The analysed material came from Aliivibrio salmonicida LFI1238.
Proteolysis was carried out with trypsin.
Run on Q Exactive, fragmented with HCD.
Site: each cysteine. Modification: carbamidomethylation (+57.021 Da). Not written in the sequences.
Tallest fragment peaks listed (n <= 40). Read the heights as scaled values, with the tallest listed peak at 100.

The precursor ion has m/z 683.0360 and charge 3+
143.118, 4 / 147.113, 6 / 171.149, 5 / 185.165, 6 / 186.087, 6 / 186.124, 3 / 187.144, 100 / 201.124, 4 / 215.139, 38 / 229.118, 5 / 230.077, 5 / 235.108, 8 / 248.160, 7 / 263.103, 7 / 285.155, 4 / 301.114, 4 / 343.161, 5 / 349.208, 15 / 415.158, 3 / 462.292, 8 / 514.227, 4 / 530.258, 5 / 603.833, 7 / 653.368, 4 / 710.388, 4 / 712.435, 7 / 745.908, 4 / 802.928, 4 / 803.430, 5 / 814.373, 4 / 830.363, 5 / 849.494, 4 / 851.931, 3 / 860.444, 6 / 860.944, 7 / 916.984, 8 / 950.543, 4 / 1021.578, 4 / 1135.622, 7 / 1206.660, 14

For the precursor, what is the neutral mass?
By the relation M = (m/z − 1.00728) × 3, M is 2046.086 Da.

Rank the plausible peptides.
{"TLLDNANVANATHHIITTK": 0.99}

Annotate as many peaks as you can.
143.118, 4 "unassigned" / 147.113, 6 "y(1)" / 171.149, 5 "unassigned" / 185.165, 6 "unassigned" / 186.087, 6 "int(NA)" / 186.124, 3 "unassigned" / 187.144, 100 "a(2)" / 201.124, 4 "int(LD-CO)" / 215.139, 38 "b(2)" / 229.118, 5 "int(LD)" / 230.077, 5 "int(DN)" / 235.108, 8 "unassigned" / 248.160, 7 "y(2)" / 263.103, 7 "unassigned" / 285.155, 4 "int(ANV)" / 301.114, 4 "int(DNA)" / 343.161, 5 "int(LDN)" / 349.208, 15 "y(3)" / 415.158, 3 "int(DNAN)" / 462.292, 8 "y(4)" / 514.227, 4 "unassigned" / 530.258, 5 "unassigned" / 603.833, 7 "y(11)(2+)" / 653.368, 4 "y(12)(2+)" / 710.388, 4 "y(13)(2+)" / 712.435, 7 "y(6)" / 745.908, 4 "y(14)(2+)" / 802.928, 4 "y(15)(2+)" / 803.430, 5 "y(15)(2+)+i" / 814.373, 4 "unassigned" / 830.363, 5 "unassigned" / 849.494, 4 "y(7)" / 851.931, 3 "y(16)-NH3(2+)" / 860.444, 6 "y(16)(2+)" / 860.944, 7 "y(16)(2+)+i" / 916.984, 8 "y(17)(2+)" / 950.543, 4 "y(8)" / 1021.578, 4 "y(9)" / 1135.622, 7 "y(10)" / 1206.660, 14 "y(11)"

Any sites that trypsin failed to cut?
No, none.

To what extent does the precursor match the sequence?
The calculated m/z comes out at 683.0359, for an error of +0.2 ppm.

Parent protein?
N5-carboxyaminoimidazole ribonucleotide synthase (purK, B6EP26), residues 99 to 117.

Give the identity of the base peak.
mz=187.144; ion=a(2); description=the first 2 residues (TL), charge 1+, minus CO